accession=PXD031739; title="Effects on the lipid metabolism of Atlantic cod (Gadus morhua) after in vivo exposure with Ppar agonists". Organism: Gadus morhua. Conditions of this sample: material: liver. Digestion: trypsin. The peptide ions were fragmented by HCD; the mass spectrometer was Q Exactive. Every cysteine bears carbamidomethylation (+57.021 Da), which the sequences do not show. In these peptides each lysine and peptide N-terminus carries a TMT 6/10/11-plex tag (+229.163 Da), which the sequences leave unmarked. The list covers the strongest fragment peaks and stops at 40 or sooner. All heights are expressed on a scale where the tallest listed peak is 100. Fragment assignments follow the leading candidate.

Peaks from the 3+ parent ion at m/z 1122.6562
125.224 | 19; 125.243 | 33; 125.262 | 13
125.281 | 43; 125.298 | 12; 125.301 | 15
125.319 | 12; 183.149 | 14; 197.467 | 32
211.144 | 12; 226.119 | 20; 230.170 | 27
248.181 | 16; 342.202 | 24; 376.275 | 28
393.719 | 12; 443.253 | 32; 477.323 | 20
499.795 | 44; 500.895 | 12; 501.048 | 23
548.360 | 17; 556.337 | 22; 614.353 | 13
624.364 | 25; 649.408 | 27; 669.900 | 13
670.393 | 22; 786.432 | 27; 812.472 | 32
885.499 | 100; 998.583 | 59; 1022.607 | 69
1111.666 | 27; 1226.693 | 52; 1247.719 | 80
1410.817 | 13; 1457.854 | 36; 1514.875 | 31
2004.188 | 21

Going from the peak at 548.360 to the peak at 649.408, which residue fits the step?
With a residue mass of 101.048, threonine (T) matches the gap of 101.048.

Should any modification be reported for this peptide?
Yes, list deamidation on N11.

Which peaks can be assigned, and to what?
* 183.149 = int(PL-CO)
* 211.144 = int(PL)
* 226.119 = int(PGA)
* 230.170 = intact tag
* 342.202 = int(IIN[+0.9840])
* 376.275 = y1
* 477.323 = y2
* 548.360 = y3
* 624.364 = y10++
* 649.408 = y4
* 786.432 = b7
* 812.472 = y5
* 885.499 = b8
* 998.583 = b9
* 1022.607 = y7
* 1111.666 = b10
* 1226.693 = b11
* 1247.719 = y10
* 1410.817 = b13
* 1457.854 = y12
* 1514.875 = y13

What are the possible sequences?
LSGGQGGVIIN[+0.9840]IASLAGLGPLPGAPIYTATK, confident

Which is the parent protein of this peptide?
15-hydroxyprostaglandin dehydrogenase [NAD(+)] (zgc:56585, A0A8C5B5R8), residues 207 to 237.

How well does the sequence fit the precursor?
That is an error of +2.7 ppm, since the calculated m/z is 1122.6531.

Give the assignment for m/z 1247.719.
The identity of the m/z 1247.719 peak is y10: the last 10 residues (PGAPIYTATK), charge 1+.

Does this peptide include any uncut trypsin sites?
No missed cleavages.